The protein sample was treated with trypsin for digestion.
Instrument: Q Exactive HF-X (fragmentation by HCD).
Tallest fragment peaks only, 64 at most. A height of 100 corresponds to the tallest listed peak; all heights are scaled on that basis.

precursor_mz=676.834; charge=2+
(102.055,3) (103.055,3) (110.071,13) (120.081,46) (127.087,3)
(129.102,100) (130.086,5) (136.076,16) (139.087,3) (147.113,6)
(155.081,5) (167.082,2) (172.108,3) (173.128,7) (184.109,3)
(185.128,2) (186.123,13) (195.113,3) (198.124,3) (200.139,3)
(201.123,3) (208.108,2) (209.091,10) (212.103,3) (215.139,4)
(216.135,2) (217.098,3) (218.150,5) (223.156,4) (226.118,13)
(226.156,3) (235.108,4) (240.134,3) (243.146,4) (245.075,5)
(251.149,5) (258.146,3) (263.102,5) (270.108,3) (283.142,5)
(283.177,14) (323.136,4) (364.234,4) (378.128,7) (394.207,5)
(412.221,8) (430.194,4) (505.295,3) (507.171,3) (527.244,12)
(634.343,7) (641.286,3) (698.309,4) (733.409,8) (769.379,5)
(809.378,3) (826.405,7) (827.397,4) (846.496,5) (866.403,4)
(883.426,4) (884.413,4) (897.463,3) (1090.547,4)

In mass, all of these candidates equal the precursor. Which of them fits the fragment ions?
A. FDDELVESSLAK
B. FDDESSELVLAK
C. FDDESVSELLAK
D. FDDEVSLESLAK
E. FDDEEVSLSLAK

Selected: A, FDDELVESSLAK.

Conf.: 99%
Labelled peaks:
102.055  immonium E
120.081  immonium F
129.102  y1-H2O
130.086  y1-NH3
147.113  y1
200.139  y2-H2O
201.123  y2-NH3
218.150  y2
235.108  a2
263.102  b2
378.128  b3
505.295  y5
507.171  b4
634.343  y6
733.409  y7
846.496  y8
1090.547  y10